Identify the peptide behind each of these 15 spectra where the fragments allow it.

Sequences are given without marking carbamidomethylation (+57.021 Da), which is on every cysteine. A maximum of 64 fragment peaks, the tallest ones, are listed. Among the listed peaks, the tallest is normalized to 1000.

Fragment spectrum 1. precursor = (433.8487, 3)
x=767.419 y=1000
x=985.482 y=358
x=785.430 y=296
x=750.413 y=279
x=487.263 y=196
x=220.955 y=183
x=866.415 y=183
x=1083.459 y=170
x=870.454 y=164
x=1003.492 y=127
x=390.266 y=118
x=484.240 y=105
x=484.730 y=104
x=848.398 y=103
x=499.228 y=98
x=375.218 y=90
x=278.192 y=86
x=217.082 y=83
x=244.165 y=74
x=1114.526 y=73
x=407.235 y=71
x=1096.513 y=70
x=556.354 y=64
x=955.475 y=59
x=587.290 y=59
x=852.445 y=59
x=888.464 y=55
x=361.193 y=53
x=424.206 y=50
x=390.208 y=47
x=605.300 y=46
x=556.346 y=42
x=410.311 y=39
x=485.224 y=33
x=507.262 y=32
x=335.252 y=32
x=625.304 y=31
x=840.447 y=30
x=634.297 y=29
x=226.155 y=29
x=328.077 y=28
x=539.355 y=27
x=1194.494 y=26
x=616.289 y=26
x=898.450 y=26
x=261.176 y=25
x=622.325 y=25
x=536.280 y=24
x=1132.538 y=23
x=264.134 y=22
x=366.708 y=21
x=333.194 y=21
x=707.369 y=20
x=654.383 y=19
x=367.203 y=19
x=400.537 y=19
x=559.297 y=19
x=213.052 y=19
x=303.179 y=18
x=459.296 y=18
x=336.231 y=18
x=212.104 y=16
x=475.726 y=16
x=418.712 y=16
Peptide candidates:
- SEDARSS[Phospho]PSQR	0.85
- SEDARS[Phospho]SPSQR	0.10
Localization is not certain.
Assigned peaks (best match): 217.08: b2 | 303.18: y2 | 390.21: y3 | 487.26: y4 | 870.45: y8-H3PO4 | 985.48: y9-H3PO4 | 1083.46: y9 | 1114.53: y10-H3PO4 | 1194.49: y10-H2O

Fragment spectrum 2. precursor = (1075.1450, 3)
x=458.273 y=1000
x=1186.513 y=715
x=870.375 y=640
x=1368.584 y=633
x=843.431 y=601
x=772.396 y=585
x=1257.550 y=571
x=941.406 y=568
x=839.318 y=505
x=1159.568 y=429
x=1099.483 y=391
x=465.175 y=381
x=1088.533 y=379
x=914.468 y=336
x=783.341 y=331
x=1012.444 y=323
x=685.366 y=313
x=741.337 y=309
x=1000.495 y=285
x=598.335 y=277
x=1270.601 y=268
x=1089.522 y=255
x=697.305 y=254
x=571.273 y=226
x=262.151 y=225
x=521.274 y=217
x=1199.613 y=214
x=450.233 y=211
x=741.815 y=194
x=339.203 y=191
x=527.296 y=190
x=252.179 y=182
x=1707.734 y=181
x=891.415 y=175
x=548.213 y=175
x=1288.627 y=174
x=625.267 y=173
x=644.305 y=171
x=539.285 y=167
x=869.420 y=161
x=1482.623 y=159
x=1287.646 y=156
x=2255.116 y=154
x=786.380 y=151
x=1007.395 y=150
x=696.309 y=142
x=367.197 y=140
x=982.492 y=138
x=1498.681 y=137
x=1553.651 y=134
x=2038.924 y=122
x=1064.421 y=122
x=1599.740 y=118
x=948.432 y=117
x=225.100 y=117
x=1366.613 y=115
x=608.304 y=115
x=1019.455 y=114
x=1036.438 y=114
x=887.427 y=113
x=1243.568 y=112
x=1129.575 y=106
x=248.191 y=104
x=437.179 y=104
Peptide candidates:
- TS[Phospho]PVTASDPAGPSYAAATLQASSAASSAS[Phospho]PVSR	0.75
- T[Phospho]SPVTASDPAGPSYAAATLQASSAASSAS[Phospho]PVSR	0.20
Localization is not certain.
Assigned peaks (best match): 262.15: y2 | 367.20: b4-H3PO4 | 437.18: a4 | 458.27: y4 | 465.18: b4 | 527.30: y5-H3PO4 | 539.29: b6-H3PO4 | 548.21: b5-H2O | 571.27: PVTASD internal | 598.34: y6-H3PO4 | 625.27: y5 | 685.37: y7-H3PO4 | 696.31: y6 | 741.34: b8-H3PO4 | 772.40: y8-H3PO4 | 783.34: y7 | 839.32: b8 | 843.43: y9-H3PO4 | 870.38: y8 | 914.47: y10-H3PO4 | 941.41: y9 | 1012.44: y10 | 1036.44: a11 | 1064.42: b11 | 1088.53: y12-H3PO4 | 1099.48: y11 | 1159.57: y13-H3PO4 | 1186.51: y12 | 1257.55: y13 | 1368.58: y14-NH3 | 1482.62: b15 | 1498.68: y15 | 1553.65: b16 | 1599.74: y16 | 1707.73: b18-H2O

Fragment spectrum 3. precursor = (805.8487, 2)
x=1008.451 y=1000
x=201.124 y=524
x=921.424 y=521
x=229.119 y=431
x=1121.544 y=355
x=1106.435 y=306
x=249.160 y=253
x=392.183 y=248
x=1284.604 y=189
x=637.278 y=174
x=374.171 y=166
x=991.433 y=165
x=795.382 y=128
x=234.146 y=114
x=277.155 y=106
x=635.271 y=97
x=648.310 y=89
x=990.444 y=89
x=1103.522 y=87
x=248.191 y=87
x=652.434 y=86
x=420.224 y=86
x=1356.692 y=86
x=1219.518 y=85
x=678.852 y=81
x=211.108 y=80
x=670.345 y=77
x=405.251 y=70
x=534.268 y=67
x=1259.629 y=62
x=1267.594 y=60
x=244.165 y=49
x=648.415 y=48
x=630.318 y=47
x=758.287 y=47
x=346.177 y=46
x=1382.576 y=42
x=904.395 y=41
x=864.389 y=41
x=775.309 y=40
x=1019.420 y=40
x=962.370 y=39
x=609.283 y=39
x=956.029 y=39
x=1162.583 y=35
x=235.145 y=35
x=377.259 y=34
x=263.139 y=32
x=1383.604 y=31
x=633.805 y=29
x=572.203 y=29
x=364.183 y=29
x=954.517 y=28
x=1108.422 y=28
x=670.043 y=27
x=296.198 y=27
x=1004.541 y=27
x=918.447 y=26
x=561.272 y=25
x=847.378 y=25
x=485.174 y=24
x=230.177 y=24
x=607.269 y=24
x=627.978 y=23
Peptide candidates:
- EVYLSGS[Phospho]FNNWSK	0.98
Assigned peaks: 201.12: a2 | 211.11: b2-H2O | 229.12: b2 | 234.15: y2 | 235.15: VY-CO internal | 249.16: YL-CO internal | 263.14: VY internal | 277.16: YL internal | 364.18: a3 | 374.17: b3-H2O | 392.18: b3 | 420.22: y3 | 534.27: y4 | 561.27: y10-H3PO4^2 | 648.31: y5 | 795.38: y6 | 921.42: y8-H3PO4 | 962.37: y7 | 1008.45: y9-H3PO4 | 1106.44: y9 | 1121.54: y10-H3PO4 | 1219.52: y10 | 1284.60: y11-H3PO4 | 1382.58: y11

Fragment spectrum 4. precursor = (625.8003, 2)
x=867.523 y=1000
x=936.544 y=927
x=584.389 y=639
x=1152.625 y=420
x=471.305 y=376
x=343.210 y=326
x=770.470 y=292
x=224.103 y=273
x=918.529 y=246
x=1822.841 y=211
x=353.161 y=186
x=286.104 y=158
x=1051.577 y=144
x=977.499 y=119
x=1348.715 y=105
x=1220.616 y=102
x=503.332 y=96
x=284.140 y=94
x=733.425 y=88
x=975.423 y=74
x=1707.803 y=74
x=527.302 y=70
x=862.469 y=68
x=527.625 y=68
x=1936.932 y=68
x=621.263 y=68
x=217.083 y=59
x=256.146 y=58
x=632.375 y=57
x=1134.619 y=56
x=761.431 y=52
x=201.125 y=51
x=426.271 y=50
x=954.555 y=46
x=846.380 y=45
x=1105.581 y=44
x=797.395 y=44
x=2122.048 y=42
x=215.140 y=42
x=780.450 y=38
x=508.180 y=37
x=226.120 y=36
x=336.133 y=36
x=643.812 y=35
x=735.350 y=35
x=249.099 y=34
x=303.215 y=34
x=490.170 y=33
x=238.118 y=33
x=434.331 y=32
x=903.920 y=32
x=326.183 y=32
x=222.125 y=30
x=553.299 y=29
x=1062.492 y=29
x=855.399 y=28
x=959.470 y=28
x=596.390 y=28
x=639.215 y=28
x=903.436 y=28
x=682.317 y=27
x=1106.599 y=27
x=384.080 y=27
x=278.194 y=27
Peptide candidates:
- TDS[Phospho]PWIKPAR	0.95
- T[Phospho]DSPWIKPAR	0.05
Localization is not certain.
Assigned peaks (best match): 217.08: b2 | 256.15: PW-CO internal | 284.14: PW internal | 286.10: b3-H3PO4 | 326.18: y3-NH3 | 343.21: y3 | 384.08: b3 | 471.31: y4 | 584.39: y5 | 682.32: b6-H3PO4 | 770.47: y6 | 867.52: y7 | 936.54: y8-H3PO4 | 1051.58: y9-H3PO4

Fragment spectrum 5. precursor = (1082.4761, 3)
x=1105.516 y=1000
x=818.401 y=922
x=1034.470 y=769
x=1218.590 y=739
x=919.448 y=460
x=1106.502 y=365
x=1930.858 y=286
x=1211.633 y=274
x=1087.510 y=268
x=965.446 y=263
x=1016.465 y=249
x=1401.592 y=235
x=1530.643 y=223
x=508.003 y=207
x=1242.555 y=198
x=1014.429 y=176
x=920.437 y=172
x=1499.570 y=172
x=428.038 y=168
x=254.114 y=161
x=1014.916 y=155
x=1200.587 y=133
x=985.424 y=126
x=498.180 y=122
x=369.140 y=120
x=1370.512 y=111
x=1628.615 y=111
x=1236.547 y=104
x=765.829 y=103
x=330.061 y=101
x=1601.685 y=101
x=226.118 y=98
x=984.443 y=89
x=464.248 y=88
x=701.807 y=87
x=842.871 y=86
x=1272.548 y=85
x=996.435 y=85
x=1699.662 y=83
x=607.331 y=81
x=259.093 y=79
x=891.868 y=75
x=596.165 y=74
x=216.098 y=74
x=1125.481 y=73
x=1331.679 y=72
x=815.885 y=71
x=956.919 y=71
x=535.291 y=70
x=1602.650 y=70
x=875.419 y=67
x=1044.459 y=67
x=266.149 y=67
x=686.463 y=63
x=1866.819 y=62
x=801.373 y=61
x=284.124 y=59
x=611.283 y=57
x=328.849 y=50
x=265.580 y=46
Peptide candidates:
- [Acetyl]-AS[Phospho]ADELTFHEFEEATNLLADTPDAATTSR	0.99
Assigned peaks: 216.10: TN internal | 254.11: b3-H3PO4 | 259.09: EE internal | 284.12: PDA internal | 369.14: b4-H3PO4 | 464.25: y4 | 498.18: b5-H3PO4 | 535.29: y5 | 596.17: b5 | 765.83: b13-H3PO4^2 | 801.37: y8-NH3 | 818.40: y8 | 919.45: y9 | 965.45: b17-H3PO4^2 | 996.44: b9-H3PO4 | 1014.43: b17^2 | 1016.47: y10-H2O | 1034.47: y10 | 1087.51: y11-H2O | 1105.52: y11 | 1125.48: b10-H3PO4 | 1200.59: y12-H2O | 1218.59: y12 | 1272.55: b11-H3PO4 | 1331.68: y13 | 1370.51: b11 | 1401.59: b12-H3PO4 | 1499.57: b12 | 1530.64: b13-H3PO4 | 1601.69: b14-H3PO4 | 1628.62: b13 | 1699.66: b14

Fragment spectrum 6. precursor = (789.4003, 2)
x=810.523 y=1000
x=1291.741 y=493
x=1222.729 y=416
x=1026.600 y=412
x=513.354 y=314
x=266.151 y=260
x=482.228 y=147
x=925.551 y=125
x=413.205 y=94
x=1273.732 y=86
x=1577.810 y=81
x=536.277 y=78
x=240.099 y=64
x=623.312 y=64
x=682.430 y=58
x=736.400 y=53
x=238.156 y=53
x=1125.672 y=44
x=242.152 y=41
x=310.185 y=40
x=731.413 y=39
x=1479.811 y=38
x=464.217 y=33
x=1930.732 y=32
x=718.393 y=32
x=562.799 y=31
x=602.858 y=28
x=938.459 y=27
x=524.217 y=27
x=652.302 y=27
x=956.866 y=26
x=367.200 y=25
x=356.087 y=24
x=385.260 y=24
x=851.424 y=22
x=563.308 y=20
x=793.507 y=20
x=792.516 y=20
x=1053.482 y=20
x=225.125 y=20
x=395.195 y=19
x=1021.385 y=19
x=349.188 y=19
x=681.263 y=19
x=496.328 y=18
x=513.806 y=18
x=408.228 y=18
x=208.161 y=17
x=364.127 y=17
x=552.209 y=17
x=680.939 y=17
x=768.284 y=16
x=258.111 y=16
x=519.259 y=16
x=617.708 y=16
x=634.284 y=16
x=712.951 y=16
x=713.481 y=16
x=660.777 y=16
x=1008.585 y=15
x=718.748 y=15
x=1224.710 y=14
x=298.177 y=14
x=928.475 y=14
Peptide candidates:
- S[Phospho]TSPVTDPSIPIRK	0.45
- STS[Phospho]PVTDPSIPIRK	0.40
- ST[Phospho]SPVTDPSIPIRK	0.15
Localization is not certain.
Assigned peaks (best match): 258.11: b3-H3PO4 | 298.18: PVT internal | 356.09: b3 | 413.21: PVTD internal | 496.33: y4-NH3 | 513.35: y4 | 513.81: y9^2 | 524.22: a5 | 552.21: b5 | 602.86: y11-H2O^2 | 768.28: b7 | 792.52: y7-H2O | 793.51: y7-NH3 | 810.52: y7 | 925.55: y8 | 1008.59: y9-H2O | 1026.60: y9 | 1125.67: y10 | 1222.73: y11 | 1291.74: y12-H2O | 1577.81: precursor

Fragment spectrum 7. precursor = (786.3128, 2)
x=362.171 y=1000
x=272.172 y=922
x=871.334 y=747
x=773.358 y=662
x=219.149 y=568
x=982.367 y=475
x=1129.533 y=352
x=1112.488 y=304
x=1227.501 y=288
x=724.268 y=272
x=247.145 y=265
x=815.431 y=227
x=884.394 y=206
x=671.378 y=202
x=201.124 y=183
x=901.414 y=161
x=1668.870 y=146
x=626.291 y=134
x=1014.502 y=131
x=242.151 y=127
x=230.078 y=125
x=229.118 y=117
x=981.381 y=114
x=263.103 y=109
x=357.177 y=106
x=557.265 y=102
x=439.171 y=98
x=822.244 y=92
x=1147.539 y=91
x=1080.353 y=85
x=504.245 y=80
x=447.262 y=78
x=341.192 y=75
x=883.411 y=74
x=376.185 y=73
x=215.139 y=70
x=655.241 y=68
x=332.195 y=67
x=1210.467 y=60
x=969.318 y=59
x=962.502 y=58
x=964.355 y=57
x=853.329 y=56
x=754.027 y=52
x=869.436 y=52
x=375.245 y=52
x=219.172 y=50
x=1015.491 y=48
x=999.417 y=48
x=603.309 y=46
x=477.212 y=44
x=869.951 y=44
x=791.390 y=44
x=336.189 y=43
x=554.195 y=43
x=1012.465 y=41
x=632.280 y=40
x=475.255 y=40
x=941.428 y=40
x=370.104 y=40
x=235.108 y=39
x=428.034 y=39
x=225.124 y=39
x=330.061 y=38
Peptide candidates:
- VFDLQFS[Phospho]TDS[Phospho]PR	0.99
Assigned peaks: 201.12: DL-CO internal | 219.15: a2 | 229.12: DL internal | 235.11: FD-CO internal | 242.15: LQ internal | 247.15: b2 | 263.10: FD internal | 272.17: y2 | 341.19: y3-H3PO4 | 357.18: DLQ internal | 362.17: b3 | 376.19: FDL internal | 439.17: y3 | 447.26: a4 | 475.26: b4 | 504.25: FDLQ internal | 554.20: y4 | 557.27: y5-H3PO4 | 603.31: b5 | 655.24: y5 | 724.27: y6-H3PO4 | 822.24: y6 | 871.33: y7-H3PO4 | 969.32: y7 | 1080.35: y8-NH3 | 1112.49: y9-H3PO4 | 1210.47: y9 | 1227.50: y10-H3PO4

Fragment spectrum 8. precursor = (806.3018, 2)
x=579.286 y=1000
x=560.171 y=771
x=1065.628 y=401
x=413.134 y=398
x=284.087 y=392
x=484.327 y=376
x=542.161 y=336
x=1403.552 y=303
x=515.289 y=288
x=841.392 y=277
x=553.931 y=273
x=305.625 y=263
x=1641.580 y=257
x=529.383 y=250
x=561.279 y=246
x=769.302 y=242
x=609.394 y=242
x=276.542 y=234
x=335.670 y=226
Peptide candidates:
- SNYPDM[Oxidation]HS[Phospho]YM[Oxidation]VR	0.50
- S[Phospho]NYPDM[Oxidation]HSYM[Oxidation]VR	0.05
- something unlisted	0.45
Localization is not certain.
Assigned peaks (best match): none

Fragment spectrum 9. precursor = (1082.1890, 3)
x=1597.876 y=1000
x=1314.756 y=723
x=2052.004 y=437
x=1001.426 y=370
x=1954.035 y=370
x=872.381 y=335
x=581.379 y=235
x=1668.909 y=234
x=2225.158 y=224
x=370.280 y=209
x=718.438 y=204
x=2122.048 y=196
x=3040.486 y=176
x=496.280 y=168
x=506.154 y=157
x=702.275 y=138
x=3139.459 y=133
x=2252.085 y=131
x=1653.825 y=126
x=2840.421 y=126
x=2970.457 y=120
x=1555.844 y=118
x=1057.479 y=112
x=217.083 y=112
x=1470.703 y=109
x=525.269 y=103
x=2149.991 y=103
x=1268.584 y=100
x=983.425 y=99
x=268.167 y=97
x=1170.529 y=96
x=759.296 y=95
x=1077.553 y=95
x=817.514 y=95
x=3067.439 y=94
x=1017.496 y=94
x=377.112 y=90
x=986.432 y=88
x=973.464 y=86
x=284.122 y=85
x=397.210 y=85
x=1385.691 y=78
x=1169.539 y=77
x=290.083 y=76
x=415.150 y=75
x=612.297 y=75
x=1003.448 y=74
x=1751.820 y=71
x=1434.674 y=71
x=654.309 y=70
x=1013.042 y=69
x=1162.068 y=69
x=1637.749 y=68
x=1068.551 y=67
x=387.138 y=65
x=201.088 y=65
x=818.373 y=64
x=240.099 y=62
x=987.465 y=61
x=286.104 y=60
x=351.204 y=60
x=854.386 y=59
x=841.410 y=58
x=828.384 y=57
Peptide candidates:
- S[Phospho]SSSQTLTQFDSNIAPADPDTAIVHPVPIR	0.30
- SSSS[Phospho]QTLTQFDSNIAPADPDTAIVHPVPIR	0.10
- SSSSQT[Phospho]LTQFDSNIAPADPDTAIVHPVPIR	0.05
- SS[Phospho]SSQTLTQFDSNIAPADPDTAIVHPVPIR	0.05
- something unlisted	0.50
Localization is not certain.
Assigned peaks (best match): 581.38: y5 | 718.44: y6 | 817.51: y7 | 1314.76: y12 | 1597.88: y15 | 1668.91: y16

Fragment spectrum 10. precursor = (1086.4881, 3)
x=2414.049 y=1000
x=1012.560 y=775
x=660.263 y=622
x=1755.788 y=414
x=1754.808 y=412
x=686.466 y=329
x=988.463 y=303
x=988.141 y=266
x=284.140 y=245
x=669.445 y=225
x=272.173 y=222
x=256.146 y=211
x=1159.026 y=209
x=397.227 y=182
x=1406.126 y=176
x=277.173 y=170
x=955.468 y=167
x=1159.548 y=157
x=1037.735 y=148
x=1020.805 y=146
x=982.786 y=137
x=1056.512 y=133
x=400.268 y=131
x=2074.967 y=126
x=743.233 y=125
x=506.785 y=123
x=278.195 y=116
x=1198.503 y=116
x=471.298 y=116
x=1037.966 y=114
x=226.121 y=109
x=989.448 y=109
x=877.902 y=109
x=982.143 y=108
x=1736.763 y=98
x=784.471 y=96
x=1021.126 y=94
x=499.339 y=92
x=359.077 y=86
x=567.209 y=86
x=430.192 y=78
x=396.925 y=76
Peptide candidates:
- SVSSSPWLPQDGFDPSDY[Phospho]AEPMDAVVKPR	0.70
- SVSSSPWLPQDGFDPS[Phospho]DYAEPMDAVVKPR	0.15
Localization is not certain.
Assigned peaks (best match): 272.17: y2 | 397.23: PWL internal | 400.27: y3 | 430.19: b5-H2O | 499.34: y4 | 506.79: y9^2 | 660.26: PQDGFD internal | 669.45: y6 | 743.23: PSDY[Phospho]AE internal | 784.47: y7 | 877.90: y15^2 | 1012.56: y9 | 1736.76: y15-H2O | 1754.81: y15 | 2414.05: y21

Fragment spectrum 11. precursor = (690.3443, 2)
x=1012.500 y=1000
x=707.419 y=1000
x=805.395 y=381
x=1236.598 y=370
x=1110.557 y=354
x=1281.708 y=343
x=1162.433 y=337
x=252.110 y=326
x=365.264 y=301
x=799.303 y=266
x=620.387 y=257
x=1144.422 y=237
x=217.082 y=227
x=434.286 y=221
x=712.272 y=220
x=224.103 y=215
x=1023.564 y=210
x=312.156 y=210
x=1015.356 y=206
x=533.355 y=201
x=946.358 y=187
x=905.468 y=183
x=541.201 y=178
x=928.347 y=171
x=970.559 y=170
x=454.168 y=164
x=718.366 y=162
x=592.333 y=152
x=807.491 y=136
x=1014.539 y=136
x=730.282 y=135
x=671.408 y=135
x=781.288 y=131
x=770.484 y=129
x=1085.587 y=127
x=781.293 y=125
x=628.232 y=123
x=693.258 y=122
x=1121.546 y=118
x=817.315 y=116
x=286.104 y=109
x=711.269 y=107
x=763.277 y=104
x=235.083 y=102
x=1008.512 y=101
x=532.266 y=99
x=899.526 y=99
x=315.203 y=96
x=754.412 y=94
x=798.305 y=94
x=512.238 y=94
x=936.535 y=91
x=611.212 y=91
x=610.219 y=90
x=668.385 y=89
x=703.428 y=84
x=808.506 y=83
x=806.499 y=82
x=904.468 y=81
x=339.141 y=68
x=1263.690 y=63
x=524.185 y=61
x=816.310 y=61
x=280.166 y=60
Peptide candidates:
- T[Phospho]LDAEVVEKPAK	0.90
Assigned peaks: 312.16: b3-H3PO4 | 315.20: y3 | 512.24: b5-H3PO4 | 610.22: b5 | 671.41: y6 | 770.48: y7 | 899.53: y8 | 970.56: y9 | 1085.59: y10

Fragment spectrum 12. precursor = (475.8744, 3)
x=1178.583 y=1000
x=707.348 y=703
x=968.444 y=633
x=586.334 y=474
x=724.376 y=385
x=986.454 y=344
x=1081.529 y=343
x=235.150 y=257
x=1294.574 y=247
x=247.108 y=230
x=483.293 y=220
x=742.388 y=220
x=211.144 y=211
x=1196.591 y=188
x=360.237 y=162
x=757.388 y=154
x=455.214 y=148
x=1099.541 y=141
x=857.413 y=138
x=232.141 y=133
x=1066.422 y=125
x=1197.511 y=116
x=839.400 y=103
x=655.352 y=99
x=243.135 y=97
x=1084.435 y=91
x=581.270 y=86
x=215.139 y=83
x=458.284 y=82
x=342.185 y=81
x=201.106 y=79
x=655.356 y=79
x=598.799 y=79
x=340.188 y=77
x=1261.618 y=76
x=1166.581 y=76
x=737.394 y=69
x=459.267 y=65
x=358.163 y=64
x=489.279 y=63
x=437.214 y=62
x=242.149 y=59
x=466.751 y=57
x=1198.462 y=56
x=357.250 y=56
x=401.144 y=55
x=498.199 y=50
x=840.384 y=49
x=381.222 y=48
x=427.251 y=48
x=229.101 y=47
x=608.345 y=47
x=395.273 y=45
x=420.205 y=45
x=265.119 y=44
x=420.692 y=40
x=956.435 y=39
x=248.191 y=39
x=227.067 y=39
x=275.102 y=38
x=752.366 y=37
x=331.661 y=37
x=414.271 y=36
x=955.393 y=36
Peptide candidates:
- MPIEDSS[Phospho]PEKGR	0.95
- MPIEDS[Phospho]SPEKGR	0.05
Localization is not certain.
Assigned peaks (best match): 201.11: a2 | 229.10: b2 | 232.14: y2 | 340.19: PIE internal | 342.19: b3 | 358.16: IED internal | 360.24: y3 | 455.21: PIED internal | 489.28: y4 | 586.33: y5 | 598.80: y11-H3PO4^2 | 655.35: y6-H3PO4 | 742.39: y7-H3PO4 | 857.41: y8-H3PO4 | 955.39: y8 | 986.45: y9-H3PO4 | 1066.42: y9-H2O | 1084.44: y9 | 1099.54: y10-H3PO4 | 1196.59: y11-H3PO4 | 1197.51: y10 | 1294.57: y11

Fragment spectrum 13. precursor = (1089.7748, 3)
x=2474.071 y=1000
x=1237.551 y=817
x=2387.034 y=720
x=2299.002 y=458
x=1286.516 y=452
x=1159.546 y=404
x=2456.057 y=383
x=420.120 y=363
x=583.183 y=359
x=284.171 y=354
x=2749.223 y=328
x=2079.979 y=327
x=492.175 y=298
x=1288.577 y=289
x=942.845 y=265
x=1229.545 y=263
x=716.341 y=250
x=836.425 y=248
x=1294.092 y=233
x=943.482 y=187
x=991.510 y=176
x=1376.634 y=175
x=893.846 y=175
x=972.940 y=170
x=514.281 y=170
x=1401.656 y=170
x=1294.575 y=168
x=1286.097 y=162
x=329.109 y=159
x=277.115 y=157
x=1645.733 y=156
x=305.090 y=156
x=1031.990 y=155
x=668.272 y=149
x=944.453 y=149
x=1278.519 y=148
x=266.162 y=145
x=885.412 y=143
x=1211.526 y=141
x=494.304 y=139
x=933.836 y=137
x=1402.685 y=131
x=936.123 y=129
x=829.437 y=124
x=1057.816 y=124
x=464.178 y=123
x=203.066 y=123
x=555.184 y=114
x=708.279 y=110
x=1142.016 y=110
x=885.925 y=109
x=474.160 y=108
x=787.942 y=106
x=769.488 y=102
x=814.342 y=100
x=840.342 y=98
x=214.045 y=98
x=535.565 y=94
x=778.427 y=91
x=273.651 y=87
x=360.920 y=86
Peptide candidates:
- DSGCYISSGNS[Phospho]DNGKEDLESENLSDMVHK	0.55
- DSGCYISS[Phospho]GNSDNGKEDLESENLSDMVHK	0.35
- DSGCYIS[Phospho]SGNSDNGKEDLESENLSDMVHK	0.10
Localization is not certain.
Assigned peaks (best match): 203.07: b2 | 266.16: y2-H2O | 284.17: y2 | 305.09: SGC internal | 420.12: b4 | 514.28: y4 | 555.18: a5 | 583.18: b5 | 716.34: y6 | 829.44: y7 | 933.84: b17^2 | 943.48: y8 | 972.94: y17^2 | 1159.55: y10 | 1237.55: y23-H3PO4^2 | 1286.52: y23^2 | 1288.58: y11 | 1294.09: y24-H3PO4^2 | 1401.66: y12 | 1645.73: y14 | 2387.03: y22-H3PO4 | 2474.07: y23-H3PO4

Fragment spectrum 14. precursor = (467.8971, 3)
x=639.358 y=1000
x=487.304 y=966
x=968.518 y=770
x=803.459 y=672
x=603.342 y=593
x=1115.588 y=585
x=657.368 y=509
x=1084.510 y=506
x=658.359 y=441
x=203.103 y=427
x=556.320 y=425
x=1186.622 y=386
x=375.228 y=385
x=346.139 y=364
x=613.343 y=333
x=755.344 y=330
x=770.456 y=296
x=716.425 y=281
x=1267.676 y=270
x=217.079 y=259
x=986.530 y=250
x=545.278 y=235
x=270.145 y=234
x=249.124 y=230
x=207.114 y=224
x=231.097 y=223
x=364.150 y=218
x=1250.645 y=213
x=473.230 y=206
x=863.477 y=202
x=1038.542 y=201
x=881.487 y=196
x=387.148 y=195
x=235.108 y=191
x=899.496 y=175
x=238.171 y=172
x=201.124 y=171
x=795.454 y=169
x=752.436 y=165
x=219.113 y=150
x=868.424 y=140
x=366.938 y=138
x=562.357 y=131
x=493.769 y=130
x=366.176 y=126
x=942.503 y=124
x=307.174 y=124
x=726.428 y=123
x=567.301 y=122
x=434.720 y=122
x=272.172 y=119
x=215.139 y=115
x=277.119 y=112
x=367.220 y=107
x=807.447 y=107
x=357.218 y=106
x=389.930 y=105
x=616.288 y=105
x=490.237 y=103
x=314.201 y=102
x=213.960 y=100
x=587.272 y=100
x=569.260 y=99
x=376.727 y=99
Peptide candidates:
- VAFSEITS[Phospho]PSKR	0.98
Assigned peaks: 346.14: FSE-H2O internal | 364.15: FSE internal | 434.72: y7^2 | 487.30: y4 | 490.24: y8-H2O^2 | 493.77: y9-H3PO4^2 | 556.32: y5-H3PO4 | 567.30: y10-H3PO4^2 | 616.29: y10^2 | 657.37: y6-H3PO4 | 755.34: y6 | 770.46: y7-H3PO4 | 868.42: y7 | 899.50: y8-H3PO4 | 986.53: y9-H3PO4 | 1084.51: y9

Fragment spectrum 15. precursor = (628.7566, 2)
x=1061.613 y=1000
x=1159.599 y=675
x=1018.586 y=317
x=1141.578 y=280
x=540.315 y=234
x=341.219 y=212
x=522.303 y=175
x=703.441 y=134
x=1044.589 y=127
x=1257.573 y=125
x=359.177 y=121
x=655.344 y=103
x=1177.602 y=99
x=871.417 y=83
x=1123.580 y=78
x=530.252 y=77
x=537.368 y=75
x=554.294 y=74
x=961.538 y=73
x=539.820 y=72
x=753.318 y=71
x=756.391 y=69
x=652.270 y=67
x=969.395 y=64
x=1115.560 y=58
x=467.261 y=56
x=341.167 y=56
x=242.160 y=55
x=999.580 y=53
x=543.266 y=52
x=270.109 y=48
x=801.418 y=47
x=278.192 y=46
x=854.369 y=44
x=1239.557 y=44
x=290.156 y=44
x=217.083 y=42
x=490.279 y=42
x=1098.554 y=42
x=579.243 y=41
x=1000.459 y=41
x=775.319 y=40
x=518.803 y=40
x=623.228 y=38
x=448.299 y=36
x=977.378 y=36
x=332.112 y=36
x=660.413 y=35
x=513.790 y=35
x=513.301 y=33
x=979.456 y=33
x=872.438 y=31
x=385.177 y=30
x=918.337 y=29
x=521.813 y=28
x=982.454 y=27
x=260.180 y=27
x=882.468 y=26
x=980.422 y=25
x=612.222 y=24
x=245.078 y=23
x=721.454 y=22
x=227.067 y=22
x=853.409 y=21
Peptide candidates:
- ASEDTTSGS[Phospho]PPK	0.90
- ASEDTTS[Phospho]GSPPK	0.05
Localization is not certain.
Assigned peaks (best match): 270.11: b3-H2O | 341.22: y3 | 467.26: y5-H3PO4 | 554.29: y6-H3PO4 | 652.27: y6 | 655.34: y7-H3PO4 | 753.32: y7 | 756.39: y8-H3PO4 | 854.37: y8 | 871.42: y9-H3PO4 | 969.40: y9 | 1000.46: y10-H3PO4

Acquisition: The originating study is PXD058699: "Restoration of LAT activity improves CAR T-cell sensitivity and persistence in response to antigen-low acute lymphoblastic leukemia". The origin of the sample is Homo sapiens. The study asks why CD22BBz CAR T-cells respond poorly to antigen-low leukemia, using SILAC phosphoproteomics. CD22BBz CAR Jurkat cells were co-incubated for 15 minutes with NALM6 cells expressing wild-type or low CD22. Heavy and light CAR-Jurkat cells were mixed per replicate, with label-flip in two of four replicates. Digest: trypsin. MS/MS acquired on Q Exactive HF-X. Charge deconvolution was applied to those fragments whose charge was readable.